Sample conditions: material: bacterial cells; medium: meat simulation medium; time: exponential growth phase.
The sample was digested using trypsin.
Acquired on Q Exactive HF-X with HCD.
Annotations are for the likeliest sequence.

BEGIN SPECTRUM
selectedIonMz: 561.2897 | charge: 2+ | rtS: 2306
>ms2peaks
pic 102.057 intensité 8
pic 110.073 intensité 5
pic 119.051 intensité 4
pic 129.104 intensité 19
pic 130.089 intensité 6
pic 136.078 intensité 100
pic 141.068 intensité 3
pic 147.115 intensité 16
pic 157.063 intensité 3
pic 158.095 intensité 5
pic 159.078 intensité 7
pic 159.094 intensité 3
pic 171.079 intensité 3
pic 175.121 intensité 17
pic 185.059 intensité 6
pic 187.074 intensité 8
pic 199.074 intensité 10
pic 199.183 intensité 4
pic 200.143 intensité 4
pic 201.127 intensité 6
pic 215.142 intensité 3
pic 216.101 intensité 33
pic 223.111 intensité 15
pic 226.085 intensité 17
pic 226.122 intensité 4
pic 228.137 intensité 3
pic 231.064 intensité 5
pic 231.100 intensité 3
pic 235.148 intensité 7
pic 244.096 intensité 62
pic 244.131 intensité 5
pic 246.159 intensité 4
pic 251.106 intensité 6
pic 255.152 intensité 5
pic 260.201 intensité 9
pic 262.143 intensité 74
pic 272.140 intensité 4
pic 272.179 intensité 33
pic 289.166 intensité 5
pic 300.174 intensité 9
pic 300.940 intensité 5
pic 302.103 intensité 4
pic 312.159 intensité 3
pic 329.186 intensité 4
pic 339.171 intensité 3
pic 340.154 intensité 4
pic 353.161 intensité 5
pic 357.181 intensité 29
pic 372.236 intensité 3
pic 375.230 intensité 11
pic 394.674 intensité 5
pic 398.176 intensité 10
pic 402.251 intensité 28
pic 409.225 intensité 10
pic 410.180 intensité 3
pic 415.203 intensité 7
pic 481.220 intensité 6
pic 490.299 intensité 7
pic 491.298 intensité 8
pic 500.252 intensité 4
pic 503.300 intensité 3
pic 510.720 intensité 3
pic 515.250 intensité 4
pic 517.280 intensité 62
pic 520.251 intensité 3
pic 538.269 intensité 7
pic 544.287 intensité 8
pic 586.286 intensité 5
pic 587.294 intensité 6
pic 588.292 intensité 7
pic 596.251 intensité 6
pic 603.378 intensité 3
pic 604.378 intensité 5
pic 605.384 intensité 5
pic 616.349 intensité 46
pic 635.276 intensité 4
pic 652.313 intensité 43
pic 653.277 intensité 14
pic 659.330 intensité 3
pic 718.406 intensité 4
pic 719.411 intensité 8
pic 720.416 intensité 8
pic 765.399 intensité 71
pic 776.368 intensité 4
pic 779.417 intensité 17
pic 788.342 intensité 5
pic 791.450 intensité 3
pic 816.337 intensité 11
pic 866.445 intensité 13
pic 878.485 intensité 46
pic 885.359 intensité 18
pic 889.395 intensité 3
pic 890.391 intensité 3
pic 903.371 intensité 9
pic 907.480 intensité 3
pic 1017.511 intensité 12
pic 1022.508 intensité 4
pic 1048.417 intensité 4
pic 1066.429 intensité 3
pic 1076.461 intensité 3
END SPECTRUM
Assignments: y1 +R = 175.121 | y2 +A = 246.159 | y3 +Y = 409.225 | y4 +E = 538.269 | y5 +N = 652.313 | y6 +I = 765.399 | y7 +I = 878.485 | b2 +NE = 244.096 | b3 +I = 357.181 | y1-NH3 = 158.095 | b2-H2O = 226.085 | b3-H2O = 339.171 | b3-NH3 = 340.154 | a2 = 216.101 | a3 = 329.186 | imm(E) = 102.057 | imm(Y) = 136.078
Call: NEIINEYAR
Probability correct: 99%
Mods: none
Elemental formula: C48H76N14O17
Precursor mass error: +12.1 ppm
Share of listed intensity explained: 39%
Bond coverage: 7 of 8
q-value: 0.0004
Source protein: Small ribosomal subunit protein uS15 (rpsO, A0AB35G1N5)
Protein positions: 9-17
Protein's organism: Leuconostoc gelidum
Precursor neutral mass: 1120.565 Da
Residues the ladder does not order: N1-E2
Another precursor seems to contribute: NTHGADGYSYVDLNR (3+), giving y2 = 289.166 | b3 = 353.161 | y3 = 402.251 | b4 = 410.180 | b5 = 481.220 | y4 = 517.280 | b6 = 596.251 | y5 = 616.349 | b7 = 653.277 | y6 = 779.417 | b8 = 816.337 | y7 = 866.445 | b9 = 903.371